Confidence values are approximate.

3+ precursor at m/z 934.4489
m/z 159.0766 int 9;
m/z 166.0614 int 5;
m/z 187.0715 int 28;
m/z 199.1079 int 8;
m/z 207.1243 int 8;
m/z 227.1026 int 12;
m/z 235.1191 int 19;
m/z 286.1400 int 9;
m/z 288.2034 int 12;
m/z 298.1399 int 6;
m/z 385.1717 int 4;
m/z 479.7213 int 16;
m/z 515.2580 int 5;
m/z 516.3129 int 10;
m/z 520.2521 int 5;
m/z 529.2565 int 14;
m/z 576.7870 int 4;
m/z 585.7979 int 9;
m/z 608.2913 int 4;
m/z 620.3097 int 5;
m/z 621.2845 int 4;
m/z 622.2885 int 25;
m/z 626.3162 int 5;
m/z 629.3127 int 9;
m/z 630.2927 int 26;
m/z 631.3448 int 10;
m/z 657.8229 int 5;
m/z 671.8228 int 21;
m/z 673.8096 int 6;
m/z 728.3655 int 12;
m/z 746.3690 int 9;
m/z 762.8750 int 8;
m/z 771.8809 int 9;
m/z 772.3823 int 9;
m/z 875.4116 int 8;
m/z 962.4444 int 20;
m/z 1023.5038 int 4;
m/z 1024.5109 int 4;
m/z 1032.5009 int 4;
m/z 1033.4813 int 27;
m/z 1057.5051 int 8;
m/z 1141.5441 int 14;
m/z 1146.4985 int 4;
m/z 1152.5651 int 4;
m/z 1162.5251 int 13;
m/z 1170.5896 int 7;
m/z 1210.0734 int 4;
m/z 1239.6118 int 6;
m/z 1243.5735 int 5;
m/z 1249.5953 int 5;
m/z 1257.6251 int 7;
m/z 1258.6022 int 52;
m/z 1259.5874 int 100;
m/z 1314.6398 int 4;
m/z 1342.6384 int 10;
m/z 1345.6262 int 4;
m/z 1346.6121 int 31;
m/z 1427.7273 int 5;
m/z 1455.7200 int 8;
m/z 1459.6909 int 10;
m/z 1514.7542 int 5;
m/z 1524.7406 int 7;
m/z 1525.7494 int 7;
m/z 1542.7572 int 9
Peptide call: DAVPHPRFYC[Carbamidomethyl]VLSPEASEDDLN[Deamidated]RL (95%)
PTMs: carbamidomethylation on C10 and deamidation on N22 | Error: +4.4 ppm | Measured neutral mass: 2800.325 Da | Order not shown by the fragments: D1-A2, P6-C10, L21-N22, R23-L24
Matched peaks: a2 at 159.0766, b2 at 187.0715, internal-PE-28 at 199.1079, internal-PH-28 at 207.1243, internal-PE at 227.1026, internal-PH at 235.1191, b3 at 286.1400, y2 at 288.2034, internal-PEA at 298.1399, internal-SPEA at 385.1717, y4 at 516.3129, b5 at 520.2521, y11-18(2+) at 621.2845, b10(2+) at 622.2885, y11(2+) at 630.2927, y5 at 631.3448, b11(2+) at 671.8228, y12(2+) at 673.8096, b12(2+) at 728.3655, y6 at 746.3690, b13-18(2+) at 762.8750, b13(2+) at 771.8809, b13(2+) iso1 at 772.3823, y7 at 875.4116, y8 at 962.4444, y9 at 1033.4813, y19(2+) at 1141.5441, y10 at 1162.5251, y20(2+) at 1210.0734, b10 at 1243.5735, y21-18(2+) at 1249.5953, y21(2+) at 1258.6022, y11 at 1259.5874, a11 at 1314.6398, b11 at 1342.6384, y12 at 1346.6121, a12 at 1427.7273, b12 at 1455.7200, y13 at 1459.6909, a13 at 1514.7542, b13-18 at 1524.7406, b13-18 iso1 at 1525.7494, b13 at 1542.7572

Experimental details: The enzyme used for digestion was Asp-N. Fragmentation was carried out by HCD, with Orbitrap Exploris 480 as the instrument.